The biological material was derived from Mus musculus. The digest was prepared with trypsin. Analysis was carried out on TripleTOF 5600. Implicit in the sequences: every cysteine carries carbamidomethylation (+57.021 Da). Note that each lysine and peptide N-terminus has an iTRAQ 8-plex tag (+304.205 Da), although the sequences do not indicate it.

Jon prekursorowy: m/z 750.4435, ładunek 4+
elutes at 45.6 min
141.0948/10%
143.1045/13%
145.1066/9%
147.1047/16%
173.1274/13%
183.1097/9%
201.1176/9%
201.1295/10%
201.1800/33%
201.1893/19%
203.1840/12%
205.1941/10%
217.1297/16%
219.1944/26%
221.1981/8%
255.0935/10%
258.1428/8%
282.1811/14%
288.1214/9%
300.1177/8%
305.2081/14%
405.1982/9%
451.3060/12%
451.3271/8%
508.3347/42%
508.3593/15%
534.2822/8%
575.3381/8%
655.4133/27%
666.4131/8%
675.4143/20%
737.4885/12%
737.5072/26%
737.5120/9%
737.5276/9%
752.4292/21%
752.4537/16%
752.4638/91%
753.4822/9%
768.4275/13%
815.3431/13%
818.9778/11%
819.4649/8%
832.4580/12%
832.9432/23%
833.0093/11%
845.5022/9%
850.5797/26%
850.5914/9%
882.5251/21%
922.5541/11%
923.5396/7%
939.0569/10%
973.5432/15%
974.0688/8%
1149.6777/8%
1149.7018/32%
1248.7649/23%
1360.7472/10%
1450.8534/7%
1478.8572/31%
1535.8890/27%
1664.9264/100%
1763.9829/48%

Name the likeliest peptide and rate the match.
KLPSDVTEGEVISLGLPFGK
Reliability: near certain

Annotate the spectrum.
| m/z | ion |
|---|---|
| 258.1428 | int. SLG |
| 300.1177 | int. PSD |
| 451.3271 | y1 |
| 508.3347 | y2 |
| 655.4133 | y3 |
| 666.4131 | b7-H2O²⁺ |
| 675.4143 | b7²⁺ |
| 737.5120 | b1 |
| 752.4292 | y12-NH3²⁺ |
| 752.4638 | y4 |
| 850.5914 | b2 |
| 922.5541 | y6 |
| 939.0569 | b12²⁺ |
| 973.5432 | b13-H2O²⁺ |
| 1149.7018 | b5 |
| 1248.7649 | b6 |
| 1478.8572 | b8 |
| 1535.8890 | b9 |
| 1664.9264 | b10 |
| 1763.9829 | b11 |

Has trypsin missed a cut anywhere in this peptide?
Missed after K1; count 1.